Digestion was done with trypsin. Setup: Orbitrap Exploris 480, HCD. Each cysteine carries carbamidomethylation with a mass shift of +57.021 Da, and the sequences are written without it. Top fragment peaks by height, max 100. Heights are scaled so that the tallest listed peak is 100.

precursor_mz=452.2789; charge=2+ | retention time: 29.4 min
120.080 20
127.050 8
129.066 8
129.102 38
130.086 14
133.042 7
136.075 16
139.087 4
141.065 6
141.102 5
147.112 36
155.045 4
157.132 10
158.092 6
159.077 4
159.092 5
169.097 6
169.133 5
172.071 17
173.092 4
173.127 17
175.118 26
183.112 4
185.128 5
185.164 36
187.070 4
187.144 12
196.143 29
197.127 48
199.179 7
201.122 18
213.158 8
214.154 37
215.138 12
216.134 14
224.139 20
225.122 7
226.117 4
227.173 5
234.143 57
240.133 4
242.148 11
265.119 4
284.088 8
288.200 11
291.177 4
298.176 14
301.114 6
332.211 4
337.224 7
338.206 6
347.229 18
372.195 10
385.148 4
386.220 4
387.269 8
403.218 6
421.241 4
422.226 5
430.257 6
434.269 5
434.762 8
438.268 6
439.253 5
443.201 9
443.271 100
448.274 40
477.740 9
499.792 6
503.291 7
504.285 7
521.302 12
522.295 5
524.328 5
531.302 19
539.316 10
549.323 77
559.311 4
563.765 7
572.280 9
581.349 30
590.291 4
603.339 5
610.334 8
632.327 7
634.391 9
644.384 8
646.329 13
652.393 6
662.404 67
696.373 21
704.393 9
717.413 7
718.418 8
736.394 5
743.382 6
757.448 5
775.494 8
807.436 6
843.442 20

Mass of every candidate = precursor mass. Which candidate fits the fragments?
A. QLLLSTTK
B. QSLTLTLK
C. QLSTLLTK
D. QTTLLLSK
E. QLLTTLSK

QLLTTLSK, labeled E. Number of matched b and y ions: 6 for A, 3 for B, 5 for C, 5 for D and 9 for E.

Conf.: secure, 99%
Explained peaks: 147.112: y1, 234.143: y2, 347.229: y3, 448.274: y4, 549.323: y5, 662.404: y6, 775.494: y7, 242.148: b2, 757.448: b7, 129.102: y1-H2O, 130.086: y1-NH3, 216.134: y2-H2O, 430.257: y4-H2O, 531.302: y5-H2O, 644.384: y6-H2O, 224.139: b2-H2O, 225.122: b2-NH3, 337.224: b3-H2O, 338.206: b3-NH3, 438.268: b4-H2O, 439.253: b4-NH3, 539.316: b5-H2O, 652.393: b6-H2O, 214.154: a2, 443.271: p-H2O++, 173.127: int LS-CO, 183.112: int LS-H2O, 187.144: int LT-CO, 197.127: int LT-H2O, 199.179: int LL-CO, 201.122: int LS, 215.138: int LT, 227.173: int LL, 403.218: int TTLS